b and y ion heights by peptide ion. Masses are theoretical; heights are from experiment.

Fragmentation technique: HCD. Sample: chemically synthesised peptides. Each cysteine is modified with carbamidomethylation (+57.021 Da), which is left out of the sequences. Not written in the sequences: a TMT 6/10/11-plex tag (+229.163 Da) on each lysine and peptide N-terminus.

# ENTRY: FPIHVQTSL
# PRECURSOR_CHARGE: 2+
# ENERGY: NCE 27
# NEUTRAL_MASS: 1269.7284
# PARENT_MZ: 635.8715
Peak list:
pk 476.284 100 = b6++
pk 526.808 50 = b7++
pk 362.721 45 = b4++
pk 412.255 31 = b5++
pk 570.324 31 = b8++
pk 724.434 28 = b4
pk 823.503 24 = b5
pk 587.375 22 = b3
pk 448.240 17 = y4
pk 377.239 10 = b1
pk 110.071 6 = immonium H
pk 320.182 6 = y3
pk 684.367 6 = y6
pk 219.134 5 = y2
pk 547.309 5 = y5
pk 951.561 3 = b6
pk 894.504 2 = y8
pk 474.291 1 = b2

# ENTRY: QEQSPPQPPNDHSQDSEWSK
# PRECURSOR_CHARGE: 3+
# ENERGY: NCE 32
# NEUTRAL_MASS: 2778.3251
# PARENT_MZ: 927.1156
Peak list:
pk 878.410 100 = y13++
pk 1024.526 47 = b7
pk 702.362 34 = b4
pk 865.462 15 = y5
pk 1039.492 14 = y16++
pk 615.330 11 = b3
pk 487.271 9 = b2
pk 666.823 9 = y9++
pk 1195.579 9 = y8
pk 463.308 8 = y2
pk 649.387 8 = y3
pk 957.943 8 = b15++
pk 980.489 7 = y6
pk 376.276 6 = y1
pk 829.884 6 = y12++
pk 358.229 5 = b1
pk 792.884 5 = b12++
pk 836.400 4 = b13++
pk 1108.547 4 = y7
pk 1332.638 4 = y9
pk 1447.702 4 = b11
pk 900.429 3 = b14++
pk 1083.009 3 = y17++

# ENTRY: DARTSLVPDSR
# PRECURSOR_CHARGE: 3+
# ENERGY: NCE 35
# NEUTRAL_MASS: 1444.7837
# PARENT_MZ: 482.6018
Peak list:
pk 262.151 100 = y2
pk 592.827 63 = b9++
pk 486.787 16 = b7++
pk 345.197 15 = b1
pk 551.304 14 = y10++
pk 437.253 11 = b6++
pk 474.231 10 = y4
pk 175.119 7 = y1
pk 286.671 4 = b3++
pk 237.619 3 = y4++
pk 380.711 3 = b5++
pk 573.299 3 = y5
pk 535.314 2 = b8++
pk 636.343 2 = b10++
pk 377.178 1 = y3
pk 416.234 1 = b2
pk 773.415 1 = y7
pk 874.463 1 = y8
pk 972.568 1 = b7

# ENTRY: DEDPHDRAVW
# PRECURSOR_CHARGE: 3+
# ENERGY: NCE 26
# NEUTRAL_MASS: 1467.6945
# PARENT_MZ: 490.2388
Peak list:
pk 589.267 100 = b3
pk 440.725 77 = y7++
pk 392.198 14 = y6++
pk 646.331 13 = y5
pk 783.390 9 = y6
pk 632.810 7 = b9++
pk 205.097 5 = y1
pk 474.240 2 = b2
pk 531.304 2 = y4
pk 583.275 2 = b8++
pk 345.197 1 = b1
pk 686.319 1 = b4

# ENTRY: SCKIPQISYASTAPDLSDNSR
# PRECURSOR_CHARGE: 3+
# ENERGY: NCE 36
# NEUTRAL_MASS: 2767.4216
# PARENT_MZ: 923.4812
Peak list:
pk 586.847 100 = b6++
pk 691.337 63 = y6
pk 903.417 60 = y8
pk 686.905 57 = b8++
pk 474.291 56 = b4++
pk 376.194 46 = y3
pk 643.389 45 = b7++
pk 803.955 40 = b10++
pk 1162.533 39 = y11
pk 947.575 35 = b4
pk 1233.571 31 = y12
pk 768.436 30 = b9++
pk 417.749 26 = b3++
pk 1483.666 24 = y14
pk 974.454 23 = y9
pk 1075.501 21 = y10
pk 834.491 20 = b3
pk 175.119 18 = y1
pk 847.471 18 = b11++
pk 1396.634 16 = y13
pk 578.253 10 = y5
pk 1821.861 10 = y17
pk 933.513 9 = b13++
pk 317.202 8 = b1
pk 1172.686 8 = b6
pk 1039.553 7 = b15++
pk 1297.662 7 = b20++
pk 1596.750 7 = y15
pk 452.212 6 = y8++
pk 897.995 6 = b12++
pk 522.817 5 = b5++
pk 1285.770 5 = b7
pk 262.151 4 = y2
pk 491.221 4 = y4
pk 1372.802 4 = b8
pk 477.233 3 = b2

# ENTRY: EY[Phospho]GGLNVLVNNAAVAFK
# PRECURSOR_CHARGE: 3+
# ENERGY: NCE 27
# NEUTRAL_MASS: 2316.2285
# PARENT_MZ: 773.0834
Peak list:
pk 594.381 100 = y3
pk 693.450 60 = y4
pk 523.344 51 = y2
pk 764.487 51 = y5
pk 1042.481 35 = b7
pk 376.276 31 = y1
pk 1155.565 22 = b8
pk 1254.633 18 = b9
pk 1063.610 17 = y8
pk 943.412 15 = b6
pk 835.524 14 = y6
pk 949.567 8 = y7
pk 1162.678 8 = y9
pk 829.369 7 = b5
pk 716.285 3 = b4
pk 1368.676 3 = b10

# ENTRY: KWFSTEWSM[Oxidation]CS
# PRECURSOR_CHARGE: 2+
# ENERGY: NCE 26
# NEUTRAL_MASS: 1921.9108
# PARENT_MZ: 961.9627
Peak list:
pk 755.908 100 = b8++
pk 909.441 73 = b10++
pk 829.426 70 = b9++
pk 712.392 69 = b7++
pk 266.081 66 = y2
pk 619.353 58 = b6++
pk 1237.698 45 = b6
pk 413.116 38 = y3
pk 587.428 36 = b1
pk 500.148 29 = y4
pk 1423.777 27 = b7
pk 686.227 19 = y5
pk 920.576 19 = b3
pk 1510.809 19 = b8
pk 773.507 17 = b2
pk 1007.608 16 = b4
pk 1108.656 13 = b5
pk 554.831 9 = b5++

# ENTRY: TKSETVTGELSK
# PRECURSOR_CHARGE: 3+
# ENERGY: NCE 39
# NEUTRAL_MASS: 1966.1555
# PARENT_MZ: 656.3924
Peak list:
pk 503.303 100 = b5++
pk 463.308 79 = y2
pk 452.779 66 = b4++
pk 696.393 58 = b9++
pk 762.456 53 = y5
pk 552.837 52 = b6++
pk 576.392 45 = y3
pk 863.504 43 = y6
pk 376.276 40 = y1
pk 603.361 30 = b7++
pk 631.871 28 = b8++
pk 705.434 16 = y4
pk 752.935 13 = b10++
pk 962.572 11 = y7
pk 1005.598 11 = b5
pk 388.258 9 = b3++
pk 481.790 9 = y7++
pk 904.550 9 = b4
pk 331.218 8 = b1
pk 344.742 8 = b2++
pk 796.451 6 = b11++
pk 818.980 6 = y11++
pk 1063.620 6 = y8
pk 688.476 3 = b2
pk 1104.667 3 = b6
pk 775.508 2 = b3
pk 1192.662 2 = y9
pk 1205.714 2 = b7
pk 1391.778 2 = b9

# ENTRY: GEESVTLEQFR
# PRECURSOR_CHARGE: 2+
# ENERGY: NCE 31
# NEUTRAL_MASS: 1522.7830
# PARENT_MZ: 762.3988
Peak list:
pk 1074.552 100 = b8
pk 832.425 72 = b6
pk 450.246 70 = y3
pk 175.119 68 = y1
pk 731.377 66 = b5
pk 979.521 58 = y8
pk 545.277 53 = b3
pk 945.509 49 = b7
pk 1202.610 48 = b9
pk 1108.563 44 = y9
pk 1349.679 36 = b10
pk 793.420 35 = y6
pk 416.234 34 = b2
pk 632.309 30 = b4
pk 287.192 15 = b1
pk 892.489 15 = y7
pk 692.373 14 = y5
pk 1237.606 13 = y10
pk 579.289 7 = y4
pk 322.187 6 = y2